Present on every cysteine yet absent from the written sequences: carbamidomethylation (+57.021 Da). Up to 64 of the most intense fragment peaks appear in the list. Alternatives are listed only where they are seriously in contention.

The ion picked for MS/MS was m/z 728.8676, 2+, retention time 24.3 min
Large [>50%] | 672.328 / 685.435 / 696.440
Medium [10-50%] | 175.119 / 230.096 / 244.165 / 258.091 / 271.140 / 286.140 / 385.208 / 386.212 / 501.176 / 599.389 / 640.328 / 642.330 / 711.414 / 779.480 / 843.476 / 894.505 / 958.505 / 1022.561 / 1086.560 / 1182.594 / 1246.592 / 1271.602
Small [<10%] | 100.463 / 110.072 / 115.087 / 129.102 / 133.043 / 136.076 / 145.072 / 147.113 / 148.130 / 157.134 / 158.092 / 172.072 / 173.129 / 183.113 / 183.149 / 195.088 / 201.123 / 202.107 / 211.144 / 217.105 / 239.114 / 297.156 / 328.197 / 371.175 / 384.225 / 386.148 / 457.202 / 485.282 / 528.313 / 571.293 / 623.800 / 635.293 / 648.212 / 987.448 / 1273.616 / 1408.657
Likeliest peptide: IPCQDM(ox)PPTLIR
Chance of being right: 0.99
Molecular formula: C62H105N17O19S2
Monoisotopic mass: 1455.7214 Da
Cleavages seen: 8 of 11
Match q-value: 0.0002
Protein: V-type proton ATPase subunit a (Tcirg1, Q91W06)
Protein's organism: Mus musculus
Observed mass: 1455.721 Da
What each peak is:
696.440	y6
672.328	y11(2+)
175.119	y1
1022.561	y9-64
958.505	y8
843.476	y7
1086.560	y9
640.328	y11-64(2+)
599.389	y5
1182.594	y10-64
501.176	int PCQD
779.480	y7-64
1246.592	y10
894.505	y8-64
648.212	int PCQDM(ox)
386.148	int PCQ
133.043	imm C(cam)
158.092	y1-17
623.800	y10(2+)
183.149	a2
371.175	b3
211.144	b2

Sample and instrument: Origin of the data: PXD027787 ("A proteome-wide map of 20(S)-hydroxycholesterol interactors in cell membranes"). Organism of origin: Mus musculus. The sample: strain: NIH3T3; material: cell lysate; extract: biotinylated 20(S)-hydroxycholesterol probe pulldown. Digestion: trypsin. Dissociation method: HCD.